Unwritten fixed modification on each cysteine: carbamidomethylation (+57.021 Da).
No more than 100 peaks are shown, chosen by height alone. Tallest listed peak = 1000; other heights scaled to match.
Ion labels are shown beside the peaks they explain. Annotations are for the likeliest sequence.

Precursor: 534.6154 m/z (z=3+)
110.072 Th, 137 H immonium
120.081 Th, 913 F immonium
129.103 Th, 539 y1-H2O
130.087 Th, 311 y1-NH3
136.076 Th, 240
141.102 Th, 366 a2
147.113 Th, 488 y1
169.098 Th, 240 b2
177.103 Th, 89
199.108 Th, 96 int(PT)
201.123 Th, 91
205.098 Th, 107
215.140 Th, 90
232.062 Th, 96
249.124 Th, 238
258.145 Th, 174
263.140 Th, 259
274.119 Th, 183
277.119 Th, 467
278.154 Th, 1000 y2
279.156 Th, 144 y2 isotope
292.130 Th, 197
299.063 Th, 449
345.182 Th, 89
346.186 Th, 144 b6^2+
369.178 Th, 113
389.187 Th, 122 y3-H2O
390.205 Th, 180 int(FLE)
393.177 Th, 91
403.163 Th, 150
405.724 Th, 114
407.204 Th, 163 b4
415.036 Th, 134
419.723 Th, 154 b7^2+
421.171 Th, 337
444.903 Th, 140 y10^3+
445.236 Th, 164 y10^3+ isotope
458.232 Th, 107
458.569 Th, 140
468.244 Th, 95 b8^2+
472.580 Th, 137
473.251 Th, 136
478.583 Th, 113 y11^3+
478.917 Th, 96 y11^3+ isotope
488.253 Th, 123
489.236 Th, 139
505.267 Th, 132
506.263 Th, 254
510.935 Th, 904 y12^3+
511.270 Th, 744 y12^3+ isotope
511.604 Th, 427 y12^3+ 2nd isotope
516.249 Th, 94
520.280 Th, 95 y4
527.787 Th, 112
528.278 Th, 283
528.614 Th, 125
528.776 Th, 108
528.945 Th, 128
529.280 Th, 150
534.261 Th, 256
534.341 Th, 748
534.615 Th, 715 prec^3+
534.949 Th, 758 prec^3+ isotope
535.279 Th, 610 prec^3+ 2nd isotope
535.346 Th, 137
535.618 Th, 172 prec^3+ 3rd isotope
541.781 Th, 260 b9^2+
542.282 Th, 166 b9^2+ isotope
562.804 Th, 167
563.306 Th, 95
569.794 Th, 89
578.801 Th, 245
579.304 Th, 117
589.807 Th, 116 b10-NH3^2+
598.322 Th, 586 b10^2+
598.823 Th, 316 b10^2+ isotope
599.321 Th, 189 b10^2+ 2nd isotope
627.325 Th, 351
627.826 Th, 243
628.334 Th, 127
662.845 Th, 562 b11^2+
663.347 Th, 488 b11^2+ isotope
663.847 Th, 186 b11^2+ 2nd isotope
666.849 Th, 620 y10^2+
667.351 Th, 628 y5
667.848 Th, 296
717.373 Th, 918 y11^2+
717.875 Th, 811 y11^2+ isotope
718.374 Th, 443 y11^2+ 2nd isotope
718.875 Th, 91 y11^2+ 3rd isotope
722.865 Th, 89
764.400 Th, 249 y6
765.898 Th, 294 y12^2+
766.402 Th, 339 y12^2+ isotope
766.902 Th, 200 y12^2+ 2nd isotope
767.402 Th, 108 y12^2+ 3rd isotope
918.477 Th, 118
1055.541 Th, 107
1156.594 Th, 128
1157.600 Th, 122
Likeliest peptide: APTHQRFPFLEMK
Certainty: confident
PTMs: none | Formula: C74H112N20O18S | Mass error: +3.7 ppm | Explained intensity: 65% | From protein: Sulfotransferase 1C4 (SULT1C4, O75897) | Location: 80-92 | Observed mass: 1600.824 Da

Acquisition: Organism: Homo sapiens. Cleaved with trypsin. Frag. method: HCD.